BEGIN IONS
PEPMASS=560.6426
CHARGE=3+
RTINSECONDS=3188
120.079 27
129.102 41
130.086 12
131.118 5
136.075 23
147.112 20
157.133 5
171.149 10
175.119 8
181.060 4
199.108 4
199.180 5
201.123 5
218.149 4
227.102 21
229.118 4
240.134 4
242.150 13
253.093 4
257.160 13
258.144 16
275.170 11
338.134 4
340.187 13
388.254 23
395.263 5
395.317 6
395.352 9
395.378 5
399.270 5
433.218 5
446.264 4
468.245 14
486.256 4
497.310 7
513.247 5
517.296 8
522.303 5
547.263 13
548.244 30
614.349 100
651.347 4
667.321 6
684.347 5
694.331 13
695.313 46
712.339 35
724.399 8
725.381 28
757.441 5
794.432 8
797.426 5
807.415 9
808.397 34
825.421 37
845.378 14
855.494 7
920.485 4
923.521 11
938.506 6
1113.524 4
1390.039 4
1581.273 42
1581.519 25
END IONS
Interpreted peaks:
y1 +K	147.112
y2 +Q	275.170
y3 +I	388.254
y4 +E	517.296
y5 +P	614.349
y7 +LQ	855.494
b6	712.339
b7 +I	825.421
b8 +L	938.506
y1-H2O	129.102
y1-NH3	130.086
y2-H2O	257.160
y2-NH3	258.144
y6-H2O	724.399
y6-NH3	725.381
b4-NH3	433.218
b5-H2O	547.263
b5-NH3	548.244
b6-H2O	694.331
b6-NH3	695.313
b7-H2O	807.415
b7-NH3	808.397
a6	684.347
a7	797.426
PE-CO internal	199.108
PE internal	227.102
LQ internal	242.150
HD internal	253.093
PEI internal	340.187
LQPE internal	468.245
IHDF internal	513.247
F immonium	120.079
Proposed sequence: QAIHDFILQPEIQK (near certain, 99%)
PTMs: none; Chemical formula: C77H122N20O22; Matched intensity: 71%; Backbone bonds with an ion: 8 of 13; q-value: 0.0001; Observed mass: 1678.906 Da; Order not fixed by the main ion series: Q1-F6

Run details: The sample under study is from Schistosoma mansoni. The sample: material: esophageal fragment of adult worm; time: adult, 45 days after mouse infection. Protein digestion was performed with trypsin. Which instrument? Q Exactive HF.